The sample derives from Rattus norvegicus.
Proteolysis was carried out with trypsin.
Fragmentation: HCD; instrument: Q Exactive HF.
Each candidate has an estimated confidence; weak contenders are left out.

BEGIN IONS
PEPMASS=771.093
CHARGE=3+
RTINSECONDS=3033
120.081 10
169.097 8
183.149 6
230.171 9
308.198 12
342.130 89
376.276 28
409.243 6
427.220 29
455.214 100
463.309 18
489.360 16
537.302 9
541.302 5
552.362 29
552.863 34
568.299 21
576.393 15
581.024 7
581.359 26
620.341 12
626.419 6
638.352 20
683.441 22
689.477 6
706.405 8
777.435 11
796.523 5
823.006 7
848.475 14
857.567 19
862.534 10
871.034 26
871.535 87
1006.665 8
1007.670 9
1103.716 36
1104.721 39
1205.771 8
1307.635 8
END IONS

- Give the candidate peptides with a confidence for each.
  (+229.16)-IESFAASQEDFPALLSK(+229.16) (high)

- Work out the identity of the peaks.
  376.276 -> y1; 463.309 -> y2; 576.393 -> y3; 689.477 -> y4; 857.567 -> y6; 706.405 -> b4; 777.435 -> b5; 848.475 -> b6; 1307.635 -> b10; 120.081 -> imm(F); 230.171 -> intact tag

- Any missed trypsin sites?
  There are none.

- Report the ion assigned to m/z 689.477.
  m/z 689.477 corresponds to y4, i.e. the last 4 residues (LLSK), charge 1+.

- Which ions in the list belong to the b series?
  b4, b5, b6 and b10.

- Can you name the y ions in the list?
  y1, y2, y3, y4 and y6.